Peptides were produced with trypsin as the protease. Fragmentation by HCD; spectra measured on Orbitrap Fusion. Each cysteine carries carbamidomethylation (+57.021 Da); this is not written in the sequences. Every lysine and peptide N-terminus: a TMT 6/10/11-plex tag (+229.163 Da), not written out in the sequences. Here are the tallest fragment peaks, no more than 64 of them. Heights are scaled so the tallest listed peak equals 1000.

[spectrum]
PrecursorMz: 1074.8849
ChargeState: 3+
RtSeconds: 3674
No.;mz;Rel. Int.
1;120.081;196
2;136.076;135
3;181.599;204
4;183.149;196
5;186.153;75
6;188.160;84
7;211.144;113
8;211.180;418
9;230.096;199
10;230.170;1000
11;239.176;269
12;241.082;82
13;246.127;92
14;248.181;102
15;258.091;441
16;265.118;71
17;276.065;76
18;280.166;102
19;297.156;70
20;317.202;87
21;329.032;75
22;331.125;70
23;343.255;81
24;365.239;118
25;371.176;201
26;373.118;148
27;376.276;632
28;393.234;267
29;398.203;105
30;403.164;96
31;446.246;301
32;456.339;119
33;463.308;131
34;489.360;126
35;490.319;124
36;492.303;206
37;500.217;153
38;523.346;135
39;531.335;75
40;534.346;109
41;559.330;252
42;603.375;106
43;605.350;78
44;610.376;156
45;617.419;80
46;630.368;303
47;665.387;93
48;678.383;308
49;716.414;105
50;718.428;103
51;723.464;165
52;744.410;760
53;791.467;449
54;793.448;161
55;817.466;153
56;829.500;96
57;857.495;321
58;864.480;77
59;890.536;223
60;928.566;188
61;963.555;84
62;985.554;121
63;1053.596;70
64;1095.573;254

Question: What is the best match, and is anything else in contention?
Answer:
#1 SEIANIQSGADSLPCLELPCDLSFK	0.99

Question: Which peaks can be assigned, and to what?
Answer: 376.28 y(1); 523.35 y(2); 610.38 y(3); 723.46 y(4); 1095.57 y(7); 317.20 b(1); 446.25 b(2); 559.33 b(3); 630.37 b(4); 744.41 b(5); 857.50 b(6); 985.55 b(7); 531.34 a(3); 716.41 a(5); 829.50 a(6); 331.13 SGAD internal; 371.18 LPC internal; 373.12 PCD internal; 403.16 CLE internal; 500.22 PCLE internal; 120.08 immonium F; 230.17 tag ion

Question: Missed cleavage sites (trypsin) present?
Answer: It has none.